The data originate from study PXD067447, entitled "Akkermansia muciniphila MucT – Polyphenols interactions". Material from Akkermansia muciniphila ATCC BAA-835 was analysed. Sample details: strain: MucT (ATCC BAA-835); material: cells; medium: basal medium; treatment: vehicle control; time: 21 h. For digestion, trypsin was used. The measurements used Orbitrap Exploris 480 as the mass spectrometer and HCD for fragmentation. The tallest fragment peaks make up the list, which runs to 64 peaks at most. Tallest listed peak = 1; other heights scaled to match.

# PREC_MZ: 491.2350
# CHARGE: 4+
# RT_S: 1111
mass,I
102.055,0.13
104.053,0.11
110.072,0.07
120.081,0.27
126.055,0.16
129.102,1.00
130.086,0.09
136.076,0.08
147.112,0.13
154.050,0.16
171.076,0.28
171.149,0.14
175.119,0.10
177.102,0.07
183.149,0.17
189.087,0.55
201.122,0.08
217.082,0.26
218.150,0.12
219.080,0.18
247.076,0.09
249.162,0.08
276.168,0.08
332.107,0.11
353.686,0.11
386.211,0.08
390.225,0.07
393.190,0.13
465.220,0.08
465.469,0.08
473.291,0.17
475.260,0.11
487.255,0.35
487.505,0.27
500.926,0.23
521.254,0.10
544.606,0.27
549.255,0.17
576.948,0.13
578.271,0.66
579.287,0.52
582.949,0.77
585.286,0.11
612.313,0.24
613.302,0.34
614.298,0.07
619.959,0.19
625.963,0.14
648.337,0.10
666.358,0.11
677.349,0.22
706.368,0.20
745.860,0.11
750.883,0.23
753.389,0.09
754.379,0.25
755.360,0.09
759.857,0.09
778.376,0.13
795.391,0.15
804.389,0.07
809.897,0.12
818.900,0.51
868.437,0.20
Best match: AHGATFNNPCPVYDAKTR (confidence 0.60)
Assigned peaks:
110.072 → immonium H
120.081 → immonium F
136.076 → immonium Y
175.119 → y1
276.168 → y2
475.260 → y8²⁺
585.286 → b6
753.389 → y6
804.389 → y14-H2O²⁺